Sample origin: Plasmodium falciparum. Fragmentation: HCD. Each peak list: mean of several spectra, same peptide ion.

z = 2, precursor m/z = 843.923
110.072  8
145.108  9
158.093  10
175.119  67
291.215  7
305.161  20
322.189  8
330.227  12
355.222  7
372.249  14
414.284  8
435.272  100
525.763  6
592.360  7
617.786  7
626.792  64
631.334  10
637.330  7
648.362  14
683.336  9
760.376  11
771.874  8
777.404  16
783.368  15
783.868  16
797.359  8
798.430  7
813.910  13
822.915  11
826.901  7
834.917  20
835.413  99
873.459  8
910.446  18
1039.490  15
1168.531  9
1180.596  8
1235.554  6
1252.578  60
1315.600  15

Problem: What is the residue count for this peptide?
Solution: Length: 12 residues.

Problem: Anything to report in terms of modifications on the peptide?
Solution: Yes, the peptide carries an iTRAQ 4-plex tag on the N-terminus and carbamidomethylation on C7.

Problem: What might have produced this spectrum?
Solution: (itraq4)-ARFEELC(cam)SDLFR
How sure: 0.99

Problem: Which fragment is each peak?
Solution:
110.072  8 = none
145.108  9 = intact tag
158.093  10 = y1-NH3
175.119  67 = y1
291.215  7 = none
305.161  20 = y2-NH3
322.189  8 = y2
330.227  12 = none
355.222  7 = b2-NH3
372.249  14 = b2
414.284  8 = none
435.272  100 = y3
525.763  6 = b7²⁺
592.360  7 = none
617.786  7 = b9-H2O²⁺
626.792  64 = b9²⁺
631.334  10 = b4-NH3
637.330  7 = y5
648.362  14 = b4
683.336  9 = b10²⁺
760.376  11 = b5-NH3
771.874  8 = none
777.404  16 = b5
783.368  15 = none
783.868  16 = none
797.359  8 = y6
798.430  7 = none
813.910  13 = none
822.915  11 = none
826.901  7 = none
834.917  20 = p-H2O²⁺
835.413  99 = p-NH3²⁺
873.459  8 = b6-NH3
910.446  18 = y7
1039.490  15 = y8
1168.531  9 = y9
1180.596  8 = none
1235.554  6 = b9-NH3
1252.578  60 = b9
1315.600  15 = y10

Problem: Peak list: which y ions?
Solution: y1, y2, y3, y5, y6, y7, y8, y9 and y10.